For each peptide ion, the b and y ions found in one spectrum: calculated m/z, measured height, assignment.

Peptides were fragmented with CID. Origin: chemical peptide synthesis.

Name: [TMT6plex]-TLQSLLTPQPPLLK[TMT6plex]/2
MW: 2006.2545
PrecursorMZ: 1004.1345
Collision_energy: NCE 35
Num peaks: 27
331.218 3 b1
376.276 16 y1
444.302 5 b2
489.360 8 y2
572.361 12 b3
602.444 4 y3
659.393 16 b4
699.497 7 y4
718.458 2 y11^2+
772.477 31 b5
782.487 1 y12^2+
796.549 100 y5
885.561 55 b6
924.608 3 y6
986.608 95 b7
1021.661 72 y7
1083.661 1 b8
1122.708 36 y8
1211.720 29 b9
1235.792 18 y9
1308.772 1 b10
1348.877 5 y10
1435.909 7 y11
1518.909 2 b12
1563.967 2 y12
1631.993 6 b13
1677.051 2 y13

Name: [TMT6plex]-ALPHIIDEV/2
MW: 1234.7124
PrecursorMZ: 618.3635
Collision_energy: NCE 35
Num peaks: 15
301.207 5 b1
324.705 32 b4^2+
362.156 1 y3
381.247 39 b5^2+
414.291 13 b2
437.789 23 b6^2+
475.240 4 y4
495.303 60 b7^2+
511.344 3 b3
559.824 100 b8^2+
588.324 3 y5
648.403 16 b4
761.487 17 b5
822.436 4 y7
874.571 4 b6

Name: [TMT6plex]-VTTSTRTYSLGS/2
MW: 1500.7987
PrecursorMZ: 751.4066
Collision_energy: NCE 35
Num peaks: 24
329.239 22 b1
363.187 1 y4
430.286 11 b2
438.261 12 b6^2+
488.785 6 b7^2+
526.251 1 y5
531.334 9 b3
570.317 6 b8^2+
587.291 8 y11^2+
613.833 34 b9^2+
618.366 10 b4
627.298 2 y6
670.375 38 b10^2+
698.885 100 b11^2+
719.414 23 b5
783.400 6 y7
875.515 4 b6
884.447 6 y8
971.479 14 y9
976.562 1 b7
1072.527 16 y10
1139.626 3 b8
1173.575 58 y11
1226.658 3 b9

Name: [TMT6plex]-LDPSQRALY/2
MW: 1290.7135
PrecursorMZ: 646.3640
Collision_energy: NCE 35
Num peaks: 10
343.254 5 b1
458.281 91 b2
463.766 4 b6^2+
499.285 3 b7^2+
522.303 1 y4
555.334 2 b3
555.827 11 b8^2+
770.425 1 b5
834.447 100 y7
949.474 3 y8

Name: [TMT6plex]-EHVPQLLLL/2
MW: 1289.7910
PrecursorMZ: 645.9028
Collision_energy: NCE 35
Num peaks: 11
245.186 1 y2
410.729 15 b5^2+
467.271 65 b6^2+
496.272 3 b2
523.813 100 b7^2+
580.355 76 b8^2+
595.340 27 b3
696.465 13 y6
820.451 3 b5
933.536 4 b6
1046.620 3 b7

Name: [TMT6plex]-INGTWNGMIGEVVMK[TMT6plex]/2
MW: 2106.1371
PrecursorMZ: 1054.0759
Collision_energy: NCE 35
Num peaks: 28
343.254 10 b1
376.276 33 y1
457.297 14 b2
507.316 57 y2
514.319 10 b3
606.385 40 y3
615.366 28 b4
705.453 40 y4
801.446 21 b5
834.496 13 y5
891.517 100 y6
915.489 43 b6
972.510 28 b7
1004.601 55 y7
1103.551 60 b8
1135.642 13 y8
1192.663 49 y9
1216.635 56 b9
1273.656 11 b10
1306.706 31 y10
1402.699 28 b11
1492.785 24 y11
1501.767 33 b12
1593.833 6 y12
1600.835 32 b13
1650.854 14 y13
1731.876 22 b14
1764.897 20 y14

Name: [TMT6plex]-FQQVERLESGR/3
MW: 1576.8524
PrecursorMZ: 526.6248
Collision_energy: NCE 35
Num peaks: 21
175.119 14 y1
232.140 4 y2
319.172 39 y3
359.204 46 y6^2+
377.239 19 b1
423.725 5 y7^2+
448.215 21 y4
473.259 7 y8^2+
505.297 100 b2
509.288 47 b6^2+
537.289 5 y9^2+
561.299 44 y5
565.830 14 b7^2+
601.318 16 y10^2+
630.351 77 b8^2+
633.356 47 b3
673.867 28 b9^2+
702.378 75 b10^2+
717.400 5 y6
732.424 21 b4
861.467 21 b5

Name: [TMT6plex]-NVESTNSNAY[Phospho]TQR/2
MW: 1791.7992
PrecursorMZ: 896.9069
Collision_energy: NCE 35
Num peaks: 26
303.178 4 y2
344.213 40 b1
404.225 10 y3
416.671 4 y6^2+
443.282 42 b2
567.732 5 y9^2+
572.324 100 b3
647.255 18 y4
659.356 21 b4
718.292 22 y5
725.304 1 y12^2+
760.404 19 b5
832.335 33 y6
874.447 67 b6
919.367 37 y7
961.479 15 b7
1033.410 22 y8
1075.522 23 b8
1134.458 22 y9
1146.559 25 b9
1221.490 75 y10
1350.532 16 y11
1389.589 17 b10
1449.601 16 y12
1490.636 4 b11
1618.695 16 b12

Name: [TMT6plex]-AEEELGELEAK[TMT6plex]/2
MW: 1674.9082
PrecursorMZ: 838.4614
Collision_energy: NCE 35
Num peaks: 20
301.207 14 b1
376.276 40 y1
430.250 37 b2
447.313 76 y2
559.292 49 b3
576.355 37 y3
688.335 98 b4
689.440 100 y4
801.419 66 b5
818.482 25 y5
858.441 27 b6
875.504 84 y6
987.483 79 b7
988.588 98 y7
1100.567 42 b8
1117.630 34 y8
1229.610 78 b9
1246.673 31 y9
1300.647 26 b10
1375.715 20 y10